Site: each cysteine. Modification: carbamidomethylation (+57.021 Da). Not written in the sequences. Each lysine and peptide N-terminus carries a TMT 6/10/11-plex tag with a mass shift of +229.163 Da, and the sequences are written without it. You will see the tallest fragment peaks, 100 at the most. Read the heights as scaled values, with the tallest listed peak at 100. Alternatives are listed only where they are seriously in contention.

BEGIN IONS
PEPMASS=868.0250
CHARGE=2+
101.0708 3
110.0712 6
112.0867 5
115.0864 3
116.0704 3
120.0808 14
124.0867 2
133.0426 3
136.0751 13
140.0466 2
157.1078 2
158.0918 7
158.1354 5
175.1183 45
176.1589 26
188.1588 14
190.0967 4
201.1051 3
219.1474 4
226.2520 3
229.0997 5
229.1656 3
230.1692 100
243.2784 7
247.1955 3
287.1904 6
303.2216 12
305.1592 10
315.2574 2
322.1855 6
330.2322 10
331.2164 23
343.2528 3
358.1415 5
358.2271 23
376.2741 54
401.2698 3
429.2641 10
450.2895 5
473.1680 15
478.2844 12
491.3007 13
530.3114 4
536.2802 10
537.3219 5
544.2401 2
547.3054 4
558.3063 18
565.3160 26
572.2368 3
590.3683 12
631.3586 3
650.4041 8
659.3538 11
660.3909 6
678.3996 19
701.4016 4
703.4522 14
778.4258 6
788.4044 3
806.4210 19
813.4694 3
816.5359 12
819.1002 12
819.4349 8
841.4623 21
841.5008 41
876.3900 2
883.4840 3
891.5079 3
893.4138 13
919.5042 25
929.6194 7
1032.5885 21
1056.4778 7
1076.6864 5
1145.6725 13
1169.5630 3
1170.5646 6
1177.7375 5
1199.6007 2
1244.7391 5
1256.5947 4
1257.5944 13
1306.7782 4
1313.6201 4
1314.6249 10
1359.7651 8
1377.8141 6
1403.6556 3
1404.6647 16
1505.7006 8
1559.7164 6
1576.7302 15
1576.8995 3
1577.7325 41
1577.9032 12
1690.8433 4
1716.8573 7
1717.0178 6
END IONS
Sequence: QAETFLLLVDK 99%
Theoretical neutral mass: 1734.0333 Da; Error: +1.2 ppm; Explained intensity: 41%; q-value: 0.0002; Protein match: EF-hand domain-containing protein (NEMVEDRAFT_v1g74684, A7RJ74); Residues: 35-45; Protein's organism: Nematostella vectensis; Residues the ladder does not order: none
Peak assignments:
immonium Q 101.0708
immonium F 120.0808
whole tag 230.1692
a1 330.2322
b1 358.2271
y1 376.2741
a2 401.2698
b2 429.2641
y2 491.3007
a3 530.3114
b3 558.3063
y3 590.3683
a4 631.3586
b4 659.3538
y4 703.4522
a5 778.4258
b5-H2O 788.4044
b5 806.4210
y5 816.5359
a6 891.5079
b6 919.5042
y6 929.6194
b7 1032.5885
y7 1076.6864
b8 1145.6725
y8 1177.7375
b9 1244.7391
y9 1306.7782
b10 1359.7651
y10 1377.8141

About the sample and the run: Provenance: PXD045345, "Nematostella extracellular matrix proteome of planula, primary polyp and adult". Material from Nematostella vectensis was analysed. The sample: material: decellularized mesoglea (extracellular matrix). The protease here was trypsin. The instrument in this experiment was Q Exactive.